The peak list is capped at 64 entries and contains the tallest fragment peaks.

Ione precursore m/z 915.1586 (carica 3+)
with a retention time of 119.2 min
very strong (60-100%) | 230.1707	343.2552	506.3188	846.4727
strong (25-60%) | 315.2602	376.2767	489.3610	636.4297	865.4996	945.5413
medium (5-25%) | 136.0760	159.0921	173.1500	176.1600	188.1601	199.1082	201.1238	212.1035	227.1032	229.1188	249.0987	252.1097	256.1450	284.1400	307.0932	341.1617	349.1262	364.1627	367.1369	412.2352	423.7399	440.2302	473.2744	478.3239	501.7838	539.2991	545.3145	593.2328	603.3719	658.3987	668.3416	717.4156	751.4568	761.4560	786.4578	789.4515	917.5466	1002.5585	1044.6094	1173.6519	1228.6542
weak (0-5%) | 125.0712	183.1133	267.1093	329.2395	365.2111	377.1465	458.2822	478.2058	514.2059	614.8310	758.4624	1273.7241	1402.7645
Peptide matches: {"(tmt)-LYPWGVVEVENPEHNDFLK(tmt)": "99%"}
Modified residues: a TMT 6/10/11-plex tag on the N-terminus and a TMT 6/10/11-plex tag on K19 | Formula: C123[13C]8H193N27[15N]2O35 | Theoretical neutral mass: 2742.4423 Da | Share of listed intensity explained: 88% | Bonds covered: 15 of 18 | Taxon: Mus musculus | Neutral mass: 2742.454 Da
Interpreted peaks: {"376.28": "y1", "489.36": "y2", "636.43": "y3", "751.46": "y4", "865.50": "y5", "1002.56": "y6", "501.78": "y6²⁺", "1228.65": "y8", "614.83": "y8²⁺", "343.26": "b1", "506.32": "b2", "603.37": "b3", "789.45": "b4", "846.47": "b5", "945.54": "b6", "1044.61": "b7", "1173.65": "b8", "315.26": "a1", "478.32": "a2", "761.46": "a4", "917.55": "a6", "199.11": "internal-PE-CO", "201.12": "internal-VE-CO", "212.10": "internal-NP", "227.10": "internal-PE", "229.12": "internal-VE", "249.10": "internal-EH-H2O", "252.11": "internal-HN", "256.15": "internal-PW-CO", "267.11": "internal-EH", "284.14": "internal-PW", "341.16": "internal-PWG", "364.16": "internal-PEH", "367.14": "internal-HND", "377.15": "internal-NDF", "440.23": "internal-PWGV", "478.21": "internal-NPEH", "514.21": "internal-HNDF", "539.30": "internal-PWGVV", "593.23": "internal-PEHND", "668.34": "internal-PWGVVE", "136.08": "Imm-Y", "159.09": "Imm-W", "230.17": "intact tag"}

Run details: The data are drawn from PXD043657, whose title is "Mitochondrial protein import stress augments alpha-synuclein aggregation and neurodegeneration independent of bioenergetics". The sample analysed here came from Mus musculus. Recorded for this sample: material: spinal cord, Triton X-100 insoluble fraction; extract: 0.5% Triton X-100 insoluble fraction. Cleavage enzyme: trypsin. Tandem mass spectra were obtained on Orbitrap Fusion Lumos.